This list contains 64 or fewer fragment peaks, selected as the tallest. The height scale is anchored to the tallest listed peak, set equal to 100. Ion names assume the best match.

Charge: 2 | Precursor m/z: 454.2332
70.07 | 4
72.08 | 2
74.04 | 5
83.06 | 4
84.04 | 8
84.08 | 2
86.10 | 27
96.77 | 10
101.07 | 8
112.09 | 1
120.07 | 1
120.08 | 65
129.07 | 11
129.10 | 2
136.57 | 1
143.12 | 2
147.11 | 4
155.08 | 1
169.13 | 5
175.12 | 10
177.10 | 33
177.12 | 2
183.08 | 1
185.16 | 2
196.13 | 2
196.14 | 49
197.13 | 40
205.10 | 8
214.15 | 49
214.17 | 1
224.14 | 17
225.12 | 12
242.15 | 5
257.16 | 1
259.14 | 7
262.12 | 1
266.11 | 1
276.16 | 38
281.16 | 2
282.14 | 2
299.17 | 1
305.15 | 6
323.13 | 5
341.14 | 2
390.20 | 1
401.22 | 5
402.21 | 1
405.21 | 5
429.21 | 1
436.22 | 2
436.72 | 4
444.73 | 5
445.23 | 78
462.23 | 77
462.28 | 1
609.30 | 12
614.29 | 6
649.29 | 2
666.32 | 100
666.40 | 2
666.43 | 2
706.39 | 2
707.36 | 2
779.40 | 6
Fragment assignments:
ion	m/z
y1 +R	175.12
y2 +T	276.16
y3 +E	405.21
y4 +G	462.23
y5 +F	609.30
y5++	305.15
y6 +G	666.32
y7 +I	779.40
y7++	390.20
b2 +QI	242.15
b3 +G	299.17
y2-NH3	259.14
y6-NH3	649.29
b2-H2O	224.14
b2-NH3	225.12
b3-H2O	281.16
b3-NH3	282.14
b4-NH3	429.21
b6-H2O	614.29
a1	101.07
a2	214.15
precursor-H2O++	445.23
GF-CO internal	177.10
GF internal	205.10
GFG internal	262.12
immonium E-H2O	84.04
immonium L/I	86.10
immonium R-NH3	112.09
immonium F	120.08
Match: QIGFGETR (confidence 70%) or QLGFGETR (confidence 25%)
The I/L forms fit the peaks equally well.

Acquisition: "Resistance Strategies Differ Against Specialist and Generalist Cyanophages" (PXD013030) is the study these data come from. Digestion of the proteins employed trypsin. For these measurements the instrument was Q Exactive and fragmentation was done by HCD.